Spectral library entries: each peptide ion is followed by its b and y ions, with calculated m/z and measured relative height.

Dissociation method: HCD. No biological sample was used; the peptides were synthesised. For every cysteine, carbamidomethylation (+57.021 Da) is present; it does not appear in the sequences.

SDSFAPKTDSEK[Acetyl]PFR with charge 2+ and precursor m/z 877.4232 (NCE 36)
<peaks>
[175.119,8%] = y1
[203.066,21%] = b2
[290.098,34%] = b3
[419.240,19%] = y3
[437.167,2%] = b4
[508.204,3%] = b5
[575.299,10%] = y9^2
[589.346,26%] = y4
[623.825,17%] = y10^2
[659.344,3%] = y11^2
[718.388,4%] = y5
[776.394,4%] = y13^2
[805.420,43%] = y6
[920.447,22%] = y7
[1021.495,55%] = y8
[1149.590,17%] = y9
[1246.643,100%] = y10
[1317.680,15%] = y11
</peaks>

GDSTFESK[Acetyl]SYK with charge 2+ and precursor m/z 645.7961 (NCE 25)
<peaks>
[147.113,9%] = y1
[173.056,12%] = b2
[260.088,11%] = b3
[310.176,12%] = y2
[361.135,8%] = b4
[397.208,23%] = y3
[465.732,13%] = y7^2
[508.204,8%] = b5
[516.256,10%] = y8^2
[559.772,16%] = y9^2
[567.314,15%] = y4
[654.346,59%] = y5
[724.278,1%] = b7
[783.388,86%] = y6
[894.384,4%] = b8
[930.457,100%] = y7
[1031.504,22%] = y8
[1118.536,11%] = y9
</peaks>

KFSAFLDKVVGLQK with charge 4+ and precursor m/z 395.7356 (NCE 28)
<peaks>
[147.113,20%] = y1
[194.631,2%] = y3^2
[223.142,2%] = y4^2
[272.676,2%] = y5^2
[275.171,17%] = y2
[276.171,16%] = b2
[333.878,4%] = y9^3
[363.203,17%] = b3
[382.901,3%] = y10^3
[386.258,37%] = y7^2
[388.255,8%] = y3
[434.240,100%] = b4
[443.771,73%] = y8^2
[445.277,74%] = y4
[500.314,85%] = y9^2
[518.795,16%] = b9^2
[544.345,56%] = y5
[573.848,14%] = y10^2
[581.308,40%] = b5
[596.840,1%] = b11^2
[643.414,46%] = y6
[694.392,5%] = b6
[771.509,10%] = y7
[809.419,8%] = b7
[886.536,9%] = y8
[937.514,5%] = b8
</peaks>

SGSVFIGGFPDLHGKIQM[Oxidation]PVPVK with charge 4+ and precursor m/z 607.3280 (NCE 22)
<peaks>
[145.061,2%] = b2
[147.113,1%] = y1
[232.093,7%] = b3
[331.161,10%] = b4
[454.936,4%] = y12^3
[478.230,11%] = b5
[525.629,10%] = y14^3
[556.828,1%] = y10^2
[574.652,3%] = y15^3
[591.314,11%] = b6
[593.659,14%] = y16^3
[612.666,100%] = y17^3
[625.358,1%] = y11^2
[648.335,2%] = b7
[650.361,57%] = y18^3
[681.900,1%] = y12^2
[699.384,60%] = y19^3
[732.406,5%] = y20^3
[761.417,3%] = y21^3
[787.940,13%] = y14^2
[861.474,2%] = y15^2
[889.985,3%] = y16^2
[918.495,24%] = y17^2
[975.037,2%] = y18^2
</peaks>

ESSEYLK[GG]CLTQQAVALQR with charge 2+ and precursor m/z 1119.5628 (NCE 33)
<peaks>
[175.119,11%] = y1
[217.082,7%] = b2
[303.178,13%] = y2
[304.114,4%] = b3
[416.262,17%] = y3
[433.157,9%] = b4
[487.299,43%] = y4
[586.367,16%] = y5
[596.220,9%] = b5
[657.404,24%] = y6
[709.304,5%] = b6
[765.414,9%] = y12^2
[785.463,24%] = y7
[821.956,3%] = y13^2
[876.417,1%] = b14^2
[903.488,2%] = y14^2
[913.521,28%] = y8
[951.442,8%] = b7
[968.478,1%] = b16^2
[1014.569,53%] = y9
[1111.472,2%] = b8
[1127.653,36%] = y10
[1224.557,2%] = b9
[1287.684,100%] = y11
[1529.822,40%] = y12
[1642.906,13%] = y13
[1805.969,3%] = y14
</peaks>

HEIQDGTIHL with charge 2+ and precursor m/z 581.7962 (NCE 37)
<peaks>
[132.102,2%] = y1
[267.109,74%] = b2
[269.161,100%] = y2
[380.193,24%] = b3
[382.245,7%] = y3
[508.251,10%] = b4
[516.249,3%] = b9^2
[540.314,7%] = y5
[623.278,13%] = b5
[655.341,5%] = y6
[680.300,8%] = b6
[781.348,23%] = b7
[783.400,4%] = y7
[894.432,12%] = b8
[896.484,9%] = y8
[1025.526,5%] = y9
</peaks>

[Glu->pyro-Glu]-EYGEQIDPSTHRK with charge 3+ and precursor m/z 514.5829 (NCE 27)
<peaks>
[147.113,3%] = y1
[275.103,19%] = b2
[314.680,2%] = y5^2
[332.124,3%] = b3
[363.206,100%] = y6^2
[420.720,40%] = y7^2
[440.273,3%] = y3
[461.167,12%] = b4
[477.262,50%] = y8^2
[541.291,54%] = y9^2
[589.225,6%] = b5
[605.812,9%] = y10^2
[628.353,4%] = y5
[634.323,35%] = y11^2
[702.309,2%] = b6
[725.405,23%] = y6
[840.432,6%] = y7
</peaks>

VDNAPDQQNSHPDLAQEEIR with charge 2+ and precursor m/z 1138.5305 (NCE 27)
<peaks>
[175.119,16%] = y1
[288.203,12%] = y2
[329.146,6%] = b3
[400.183,8%] = b4
[417.246,8%] = y3
[546.288,8%] = y4
[612.262,7%] = b6
[674.347,10%] = y5
[745.384,13%] = y6
[768.874,3%] = y13^2
[832.903,28%] = y14^2
[858.468,22%] = y7
[868.380,4%] = b8
[938.943,63%] = y16^2
[973.495,3%] = y8
[974.461,15%] = y17^2
[982.422,3%] = b9
[1031.483,56%] = y18^2
[1069.454,5%] = b10
[1070.548,100%] = y9
[1088.996,3%] = y19^2
[1206.513,45%] = b11
[1294.639,11%] = y11
[1418.593,9%] = b13
[1531.677,6%] = b14
[1536.740,6%] = y13
[1602.714,4%] = b15
[1664.799,6%] = y14
[1876.878,8%] = y16
[1988.858,3%] = b18
</peaks>

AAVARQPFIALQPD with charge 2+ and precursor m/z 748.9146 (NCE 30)
<peaks>
[134.045,3%] = y1
[143.081,2%] = b2
[231.098,89%] = y2
[242.150,11%] = b3
[313.187,7%] = b4
[359.156,100%] = y3
[421.238,7%] = b8^2
[469.288,9%] = b5
[477.780,16%] = b9^2
[513.298,15%] = b10^2
[569.840,2%] = b11^2
[597.347,5%] = b6
[713.396,3%] = y13^2
[841.468,8%] = b8
[954.552,13%] = b9
[1025.589,19%] = b10
[1138.673,86%] = b11
[1266.732,41%] = b12
</peaks>

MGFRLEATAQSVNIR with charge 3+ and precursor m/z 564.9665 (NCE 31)
<peaks>
[175.119,14%] = y1
[189.069,3%] = b2
[288.203,6%] = y2
[358.706,5%] = y6^2
[367.686,5%] = b6^2
[394.225,2%] = y7^2
[402.246,27%] = y3
[403.205,3%] = b7^2
[453.729,11%] = b8^2
[489.247,6%] = b9^2
[492.239,2%] = b4
[501.314,27%] = y4
[553.277,6%] = b10^2
[588.346,100%] = y5
[596.793,2%] = b11^2
[605.323,4%] = b5
[716.405,59%] = y6
[734.365,19%] = b6
[752.915,3%] = y13^2
[781.426,22%] = y14^2
[787.442,26%] = y7
[805.403,26%] = b7
[906.450,22%] = b8
[977.487,23%] = b9
[1105.546,3%] = b10
</peaks>

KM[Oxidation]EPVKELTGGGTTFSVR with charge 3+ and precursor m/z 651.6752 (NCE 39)
<peaks>
[175.119,55%] = y1
[274.187,5%] = y2
[276.138,11%] = b2
[361.219,15%] = y3
[405.180,19%] = b3
[429.723,5%] = b7^2
[508.288,24%] = y4
[565.300,13%] = b10^2
[601.301,20%] = b5
[609.336,25%] = y5
[676.862,7%] = y13^2
[710.383,9%] = y6
[729.396,4%] = b6
[767.405,16%] = y7
[824.426,37%] = y8
[858.439,4%] = b7
[881.448,100%] = y9
[982.495,76%] = y10
[1095.579,25%] = y11
[1224.622,19%] = y12
[1352.717,4%] = y13
</peaks>